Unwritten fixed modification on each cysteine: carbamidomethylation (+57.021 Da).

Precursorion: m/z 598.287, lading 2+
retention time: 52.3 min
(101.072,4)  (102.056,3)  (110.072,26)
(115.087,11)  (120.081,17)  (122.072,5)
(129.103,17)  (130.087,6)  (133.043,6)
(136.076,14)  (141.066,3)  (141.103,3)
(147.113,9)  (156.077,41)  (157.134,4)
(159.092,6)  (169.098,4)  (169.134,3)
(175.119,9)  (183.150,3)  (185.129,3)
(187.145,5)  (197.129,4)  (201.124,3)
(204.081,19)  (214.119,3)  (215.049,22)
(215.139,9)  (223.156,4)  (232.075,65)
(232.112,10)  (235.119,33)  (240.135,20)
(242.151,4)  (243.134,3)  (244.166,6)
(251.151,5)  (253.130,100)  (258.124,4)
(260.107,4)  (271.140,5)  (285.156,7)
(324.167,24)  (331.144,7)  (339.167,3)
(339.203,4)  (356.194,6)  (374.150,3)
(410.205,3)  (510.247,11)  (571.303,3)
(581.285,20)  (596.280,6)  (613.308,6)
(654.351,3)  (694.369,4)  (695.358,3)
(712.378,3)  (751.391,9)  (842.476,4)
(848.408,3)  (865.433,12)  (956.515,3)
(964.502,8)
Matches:
  ACVNGIAWAPH | firm
Mods: only the fixed ones; Calculated mass: 1194.5604 Da; Explained intensity: 67%; Bonds covered: 9 of 10; Protein match: DDB1- and CUL4-associated factor 7 (DCAF7, P61962); Location: 267-277
Peak labels:
- 253.130: y2+
- 232.075: b2+
- 156.077: y1+
- 235.119: y2-H2O+
- 110.072: imm. H
- 324.167: y3+
- 581.285: y5+
- 204.081: a2+
- 865.433: y8+
- 510.247: y4+
- 232.112: internal CV-CO
- 751.391: y7+
- 964.502: y9+
- 331.144: b3+
- 285.156: internal NGI
- 159.092: imm. W
- 356.194: internal NGIA
- 133.043: imm. C(cam)
- 271.140: internal VNG
- 242.151: internal GIA
- 169.098: internal AP
- 258.124: internal AW
- 260.107: internal CV
- 694.369: y6+
- 157.134: internal IA-CO
- 214.119: internal VN
- 141.103: internal AP-CO
- 374.150: internal CVN
- 185.129: internal IA
- 848.408: y8-NH3+

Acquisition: The material is from Homo sapiens. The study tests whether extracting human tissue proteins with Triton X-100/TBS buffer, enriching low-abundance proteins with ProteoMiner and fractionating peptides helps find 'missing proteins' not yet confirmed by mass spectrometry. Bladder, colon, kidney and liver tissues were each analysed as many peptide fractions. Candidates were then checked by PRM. Dissociation method: HCD.